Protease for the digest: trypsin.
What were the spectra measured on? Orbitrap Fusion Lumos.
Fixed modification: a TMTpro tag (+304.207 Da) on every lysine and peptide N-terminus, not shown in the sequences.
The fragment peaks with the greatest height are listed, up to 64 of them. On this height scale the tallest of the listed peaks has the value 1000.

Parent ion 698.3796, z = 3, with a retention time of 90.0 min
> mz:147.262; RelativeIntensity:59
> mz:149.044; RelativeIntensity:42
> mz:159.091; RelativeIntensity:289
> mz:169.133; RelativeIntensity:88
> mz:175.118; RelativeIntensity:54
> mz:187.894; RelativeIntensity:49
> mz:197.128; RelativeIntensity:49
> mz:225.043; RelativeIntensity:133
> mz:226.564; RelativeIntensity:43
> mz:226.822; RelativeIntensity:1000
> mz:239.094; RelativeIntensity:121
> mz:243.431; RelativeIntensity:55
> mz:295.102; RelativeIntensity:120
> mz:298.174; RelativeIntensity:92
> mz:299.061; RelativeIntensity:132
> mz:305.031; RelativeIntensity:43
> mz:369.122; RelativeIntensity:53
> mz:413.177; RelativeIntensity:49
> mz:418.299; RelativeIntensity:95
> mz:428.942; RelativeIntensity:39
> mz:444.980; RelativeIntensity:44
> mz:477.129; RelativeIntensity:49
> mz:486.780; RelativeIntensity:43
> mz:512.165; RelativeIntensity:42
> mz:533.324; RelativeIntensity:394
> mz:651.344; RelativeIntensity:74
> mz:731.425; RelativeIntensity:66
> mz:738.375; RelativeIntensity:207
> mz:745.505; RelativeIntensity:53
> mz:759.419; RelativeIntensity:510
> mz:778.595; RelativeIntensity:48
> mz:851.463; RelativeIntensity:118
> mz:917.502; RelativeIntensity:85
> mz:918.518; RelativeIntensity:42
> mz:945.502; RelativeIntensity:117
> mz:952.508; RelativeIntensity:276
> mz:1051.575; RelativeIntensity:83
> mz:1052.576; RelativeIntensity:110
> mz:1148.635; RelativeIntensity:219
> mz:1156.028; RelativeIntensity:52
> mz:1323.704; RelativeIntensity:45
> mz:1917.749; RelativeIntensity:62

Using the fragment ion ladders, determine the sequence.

Charge 3+ and m/z 698.3796 put the neutral mass of the precursor at 2092.117 Da.

y series, C-terminal residue first, counted from water plus a proton (19.018):
y1 175.118: +156.100 = R
y? 651.344: +476.226 = a gap, not read here
y? 738.375: +87.031 = S
y? 851.463: +113.088 = L/I
y? 952.508: +101.045 = T
y? 1051.575: +99.067 = V
y? 1148.635: +97.060 = P
MH+ - last y ion: 944.49 = a gap, not read here

b ladder, starting at 1.007 for a proton, read from the N-terminus:
b1 418.299: +417.292 = L/I with the terminal +304.21
b2 533.324: +115.025 = D
b4 759.419: +226.095 = a gap that fits E + P (order open)
b5 945.502: +186.083 = W

These steps get as far as LD[226.095 Da]WPVTLS[476.226 Da]R, leaving the gaps open. L stands for leucine or isoleucine, which have the same mass.

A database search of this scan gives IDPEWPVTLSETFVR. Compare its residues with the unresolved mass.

Gap 226.095 -> PE (226.095)
Gap 476.226 -> ETFV (476.227)
Total: 2092.117 Da calculated, 2092.117 Da from the precursor.

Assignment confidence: confident
Assignments:
b4 759.42
b2 533.32
W immonium 159.09
y8 952.51
y10 1148.64
y6 738.38
y7 851.46
b5 945.50
b1 418.30
int. PVT 298.17
int. PV-CO 169.13
a5 917.50
y9 1051.58
y5 651.34
a4 731.43
y1 175.12
int. PV 197.13